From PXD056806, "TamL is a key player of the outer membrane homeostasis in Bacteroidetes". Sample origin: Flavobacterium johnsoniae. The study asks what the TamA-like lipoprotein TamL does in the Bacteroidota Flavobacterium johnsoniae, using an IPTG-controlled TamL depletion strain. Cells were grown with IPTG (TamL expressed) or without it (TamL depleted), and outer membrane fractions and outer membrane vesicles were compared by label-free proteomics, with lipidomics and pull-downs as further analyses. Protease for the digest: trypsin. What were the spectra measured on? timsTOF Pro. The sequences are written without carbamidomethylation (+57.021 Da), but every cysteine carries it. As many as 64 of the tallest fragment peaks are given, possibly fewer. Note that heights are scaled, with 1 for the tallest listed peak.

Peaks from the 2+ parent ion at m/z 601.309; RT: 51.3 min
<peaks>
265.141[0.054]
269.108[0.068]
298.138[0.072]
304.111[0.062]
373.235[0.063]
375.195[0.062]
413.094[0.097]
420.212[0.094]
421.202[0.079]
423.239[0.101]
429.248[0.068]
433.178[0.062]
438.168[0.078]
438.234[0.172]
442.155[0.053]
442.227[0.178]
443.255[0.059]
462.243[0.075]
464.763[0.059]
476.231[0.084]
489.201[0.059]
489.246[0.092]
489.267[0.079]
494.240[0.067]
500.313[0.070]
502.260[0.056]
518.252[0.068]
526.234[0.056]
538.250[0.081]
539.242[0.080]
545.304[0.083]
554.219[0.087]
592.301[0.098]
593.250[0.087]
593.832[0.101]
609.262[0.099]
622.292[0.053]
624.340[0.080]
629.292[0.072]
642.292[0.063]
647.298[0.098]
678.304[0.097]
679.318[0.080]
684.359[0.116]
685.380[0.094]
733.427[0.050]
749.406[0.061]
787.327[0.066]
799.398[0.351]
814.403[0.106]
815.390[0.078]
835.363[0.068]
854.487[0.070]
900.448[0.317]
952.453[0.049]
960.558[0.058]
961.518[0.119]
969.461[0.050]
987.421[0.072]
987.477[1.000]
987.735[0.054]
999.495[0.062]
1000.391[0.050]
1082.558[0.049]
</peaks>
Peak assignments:
m/z 438.234: y3 +QYK
m/z 684.359: y5 +FV
m/z 799.398: y6 +D
m/z 900.448: y7 +T
m/z 987.477: y8 +S
m/z 494.240: y8++
m/z 518.252: b5
m/z 421.202: y3-NH3
m/z 969.461: y8-H2O
m/z 1082.558: y9-H2O
m/z 647.298: b6-H2O
m/z 592.301: p-H2O++
m/z 304.111: int STD
ID: TLSTDFVQYK (firm, 99%)
Chemical formula: C55H84N12O18
Calculated mass: 1200.6027 Da
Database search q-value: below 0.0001
Observed mass: 1200.603 Da
Order not fixed by the main ion series: T1-L2, F6-V7, Q8-K10